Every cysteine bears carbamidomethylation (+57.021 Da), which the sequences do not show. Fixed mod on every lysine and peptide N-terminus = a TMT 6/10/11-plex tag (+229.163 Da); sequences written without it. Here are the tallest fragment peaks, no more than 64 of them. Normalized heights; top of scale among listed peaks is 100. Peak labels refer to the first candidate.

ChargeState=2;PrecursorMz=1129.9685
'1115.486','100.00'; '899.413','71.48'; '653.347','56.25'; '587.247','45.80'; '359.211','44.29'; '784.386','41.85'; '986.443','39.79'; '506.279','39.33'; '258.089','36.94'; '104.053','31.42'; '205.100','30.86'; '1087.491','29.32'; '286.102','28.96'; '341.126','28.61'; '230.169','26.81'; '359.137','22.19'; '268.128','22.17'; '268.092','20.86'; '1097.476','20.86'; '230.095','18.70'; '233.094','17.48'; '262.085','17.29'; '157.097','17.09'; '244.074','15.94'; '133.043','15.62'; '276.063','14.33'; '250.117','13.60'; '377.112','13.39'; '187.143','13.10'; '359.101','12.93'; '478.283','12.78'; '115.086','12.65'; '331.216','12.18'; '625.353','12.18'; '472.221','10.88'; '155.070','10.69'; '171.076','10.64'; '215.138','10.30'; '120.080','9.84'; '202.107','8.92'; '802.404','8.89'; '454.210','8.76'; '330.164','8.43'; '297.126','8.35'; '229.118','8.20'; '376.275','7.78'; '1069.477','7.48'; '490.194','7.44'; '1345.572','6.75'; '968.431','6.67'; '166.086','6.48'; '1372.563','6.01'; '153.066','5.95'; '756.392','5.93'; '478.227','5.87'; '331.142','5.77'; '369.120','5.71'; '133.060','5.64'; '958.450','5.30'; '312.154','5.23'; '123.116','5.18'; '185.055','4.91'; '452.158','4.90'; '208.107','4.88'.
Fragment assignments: 166.086 [y1] | 297.126 [y2] | 359.211 [b1] | 506.279 [b2] | 653.347 [b3] | 784.386 [b4] | 899.413 [b5] | 986.443 [b6] | 1115.486 [b7] | 1372.563 [b9] | 968.431 [b6-H2O] | 1097.476 [b7-H2O] | 331.216 [a1] | 478.283 [a2] | 625.353 [a3] | 756.392 [a4] | 958.450 [a6] | 1087.491 [a7] | 187.143 [internal-TL-CO] | 205.100 [internal-TM-CO] | 215.138 [internal-TL] | 229.118 [internal-LD] | 230.095 [internal-PC-CO] | 233.094 [internal-TM] | 244.074 [internal-CT-H2O] | 258.089 [internal-PC] | 262.085 [internal-CT] | 276.063 [internal-DC] | 312.154 [internal-TLD-H2O] | 330.164 [internal-TLD] | 341.126 [internal-PCT-H2O] | 359.101 [internal-DCT-H2O] | 359.137 [internal-PCT] | 377.112 [internal-DCT] | 472.221 [internal-PCTL] | 490.194 [internal-CTLD] | 587.247 [internal-PCTLD] | 104.053 [imm(M)] | 120.080 [imm(F)] | 133.043 [imm(C(cam))] | 230.169 [cleaved tag]
Hits:
  EFFMDSEPCTLDCTMF (confidence 99%)
Modified residues: only the fixed ones | Theoretical neutral mass: 2257.9243 Da | Precursor error: -0.8 ppm | Backbone bonds with an ion: 10 of 15 | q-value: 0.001 | Protein match: Failed axon connections homolog (NEMVEDRAFT_v1g98829, A7RZI7) | Position in protein: 174-189 | Taxon: Nematostella vectensis | Specificity: one end was not made by the enzyme

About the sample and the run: The analysed material came from Nematostella vectensis. Recorded for this sample: material: decellularized mesoglea (extracellular matrix). Protease used: trypsin. Mass spectrometer: Q Exactive.